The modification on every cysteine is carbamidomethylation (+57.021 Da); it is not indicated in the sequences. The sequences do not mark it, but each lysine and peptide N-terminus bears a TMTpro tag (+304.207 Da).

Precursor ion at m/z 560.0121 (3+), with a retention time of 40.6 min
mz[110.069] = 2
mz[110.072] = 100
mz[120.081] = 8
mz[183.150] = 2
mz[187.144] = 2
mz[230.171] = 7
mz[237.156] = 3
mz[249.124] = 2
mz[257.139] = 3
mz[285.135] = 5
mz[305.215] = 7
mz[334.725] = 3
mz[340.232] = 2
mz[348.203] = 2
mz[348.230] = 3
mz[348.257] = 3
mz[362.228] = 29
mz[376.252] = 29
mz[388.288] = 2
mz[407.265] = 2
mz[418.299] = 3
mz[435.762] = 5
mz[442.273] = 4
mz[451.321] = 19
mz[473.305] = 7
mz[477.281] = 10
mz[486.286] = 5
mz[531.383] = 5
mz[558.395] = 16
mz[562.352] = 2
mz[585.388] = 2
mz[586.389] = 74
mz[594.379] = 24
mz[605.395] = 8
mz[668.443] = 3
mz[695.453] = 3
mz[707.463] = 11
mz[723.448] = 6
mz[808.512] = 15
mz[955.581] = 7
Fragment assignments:
* 451.321 = y1
* 594.379 = y2
* 707.463 = y3
* 808.512 = y4
* 955.581 = y5
* 376.252 = b1
* 473.305 = b2
* 586.389 = b3
* 723.448 = b4
* 362.228 = b4 2+
* 435.762 = b5 2+
* 486.286 = b6 2+
* 477.281 = b6-H2O 2+
* 348.257 = a1
* 558.395 = a3
* 695.453 = a4
* 249.124 = int(FT)
* 257.139 = int(HF-CO)
* 285.135 = int(HF)
* 348.203 = int(PIH)
* 110.072 = immonium H
* 120.081 = immonium F
* 305.215 = tag ion
Leading candidate: APIHFTIE(me)K
Est. probability: 90%
Modifications: methylation on E8
Elemental formula: C67[13C]14H130N14[15N]4O19
Matched intensity: 87%
Backbone bonds with an ion: 8 of 8
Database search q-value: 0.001
From protein: Platelet endothelial cell adhesion molecule (PECAM1, P16284)
Residues: 159-167

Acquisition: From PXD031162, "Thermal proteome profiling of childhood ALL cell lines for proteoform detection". Species: Homo sapiens. The sample: material: cells; health: childhood B cell precursor acute lymphoblastic leukemia; extract: soluble protein after heat treatment; fraction: 57. Digestion of the proteins employed trypsin. Instrument used: Q Exactive HF. Fragmentation used: HCD.